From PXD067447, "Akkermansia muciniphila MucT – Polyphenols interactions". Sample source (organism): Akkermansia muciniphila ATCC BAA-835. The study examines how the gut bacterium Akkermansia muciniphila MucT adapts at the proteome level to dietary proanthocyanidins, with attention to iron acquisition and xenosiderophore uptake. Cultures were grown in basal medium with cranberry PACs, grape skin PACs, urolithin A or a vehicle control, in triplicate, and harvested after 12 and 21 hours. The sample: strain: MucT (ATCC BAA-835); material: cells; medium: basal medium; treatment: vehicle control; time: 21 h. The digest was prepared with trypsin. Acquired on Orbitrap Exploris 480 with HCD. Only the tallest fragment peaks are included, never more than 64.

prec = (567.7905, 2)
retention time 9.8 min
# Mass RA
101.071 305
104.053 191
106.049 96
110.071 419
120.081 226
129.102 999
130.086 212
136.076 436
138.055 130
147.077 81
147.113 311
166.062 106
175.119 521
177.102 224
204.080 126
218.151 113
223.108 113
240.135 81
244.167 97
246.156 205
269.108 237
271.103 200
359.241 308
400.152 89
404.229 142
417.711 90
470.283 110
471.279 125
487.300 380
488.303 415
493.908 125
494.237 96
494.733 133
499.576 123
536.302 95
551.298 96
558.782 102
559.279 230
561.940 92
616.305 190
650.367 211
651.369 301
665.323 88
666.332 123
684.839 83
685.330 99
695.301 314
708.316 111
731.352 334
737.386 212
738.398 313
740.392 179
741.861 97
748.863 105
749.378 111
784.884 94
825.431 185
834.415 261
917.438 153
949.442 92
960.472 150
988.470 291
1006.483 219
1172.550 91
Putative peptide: KAMREDWAK, 0.98
PTMs: none; Molecular formula: C49H79N15O14S; Theoretical neutral mass: 1133.5652 Da; Intensity explained: 28%; Neutral mass: 1133.566 Da; Order taken from the database: A2-D6
Matched peaks: 129.102 = y1-H2O | 731.352 = b6 | 147.113 = y1 | 988.470 = b8 | 559.279 = precursor-NH3(2+) | 1006.483 = y8 | 130.086 = y1-NH3 | 104.053 = immonium M | 917.438 = b7 | 960.472 = a8 | 404.229 = y3 | 494.733 = b8(2+) | 218.151 = y2 | 558.782 = precursor-H2O(2+)